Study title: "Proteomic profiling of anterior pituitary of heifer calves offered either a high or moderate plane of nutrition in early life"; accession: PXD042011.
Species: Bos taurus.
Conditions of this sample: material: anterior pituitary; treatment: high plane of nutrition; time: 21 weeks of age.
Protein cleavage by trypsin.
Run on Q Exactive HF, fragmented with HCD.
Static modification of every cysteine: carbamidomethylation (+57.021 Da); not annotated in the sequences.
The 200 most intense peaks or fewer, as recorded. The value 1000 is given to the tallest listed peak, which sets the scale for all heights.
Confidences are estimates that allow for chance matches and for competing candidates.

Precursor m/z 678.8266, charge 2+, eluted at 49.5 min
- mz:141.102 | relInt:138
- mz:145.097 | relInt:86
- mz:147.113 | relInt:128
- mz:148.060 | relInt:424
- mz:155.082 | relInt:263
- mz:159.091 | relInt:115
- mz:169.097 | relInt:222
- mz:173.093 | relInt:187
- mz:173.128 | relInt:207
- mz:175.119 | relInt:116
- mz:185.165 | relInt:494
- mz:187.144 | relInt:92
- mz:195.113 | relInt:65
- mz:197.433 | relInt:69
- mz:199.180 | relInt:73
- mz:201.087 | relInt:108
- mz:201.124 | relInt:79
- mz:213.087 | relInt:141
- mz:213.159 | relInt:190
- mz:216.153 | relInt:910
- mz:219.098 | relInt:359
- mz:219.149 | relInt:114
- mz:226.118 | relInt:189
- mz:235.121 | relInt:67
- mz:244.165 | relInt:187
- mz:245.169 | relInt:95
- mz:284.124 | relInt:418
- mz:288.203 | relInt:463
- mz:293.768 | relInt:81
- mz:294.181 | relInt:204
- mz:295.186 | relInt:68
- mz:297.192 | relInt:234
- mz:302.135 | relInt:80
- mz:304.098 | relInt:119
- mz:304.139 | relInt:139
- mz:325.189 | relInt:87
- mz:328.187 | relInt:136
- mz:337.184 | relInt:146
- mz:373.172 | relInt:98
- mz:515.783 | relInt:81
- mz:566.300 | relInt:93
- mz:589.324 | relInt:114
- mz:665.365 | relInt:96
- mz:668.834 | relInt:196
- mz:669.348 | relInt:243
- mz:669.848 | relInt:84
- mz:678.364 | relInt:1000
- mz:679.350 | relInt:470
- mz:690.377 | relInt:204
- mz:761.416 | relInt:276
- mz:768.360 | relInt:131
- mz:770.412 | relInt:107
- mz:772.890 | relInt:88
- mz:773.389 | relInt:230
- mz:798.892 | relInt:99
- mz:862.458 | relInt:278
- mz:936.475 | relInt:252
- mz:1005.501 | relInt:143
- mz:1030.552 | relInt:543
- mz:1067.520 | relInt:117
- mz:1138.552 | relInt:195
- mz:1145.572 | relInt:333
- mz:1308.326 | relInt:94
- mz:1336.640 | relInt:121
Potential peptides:
1. LLSDHIEQMAAE (strong, 85%)
2. none of these (very weak, 15%)
PTMs: none
Elemental formula: C57H93N15O21S
Precursor error: -0.3 ppm
Intensity explained: 12%
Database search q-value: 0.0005
From protein: KIAA0513 (KIAA0513, E1BGF1)
Location: 399-410
Fragment annotation:
148.060	y1
199.180	a2
201.087	y2-H2O
219.098	y2
566.300	b5
936.475	b8
1067.520	b9
1138.552	b10
Likely interfering peptide: VIDPATATSVDLR [z=2] - y1 175.119, b2 213.159, y2 288.203, b3 328.187, y6 690.377, y7 761.416, y8 862.458, y10 1030.552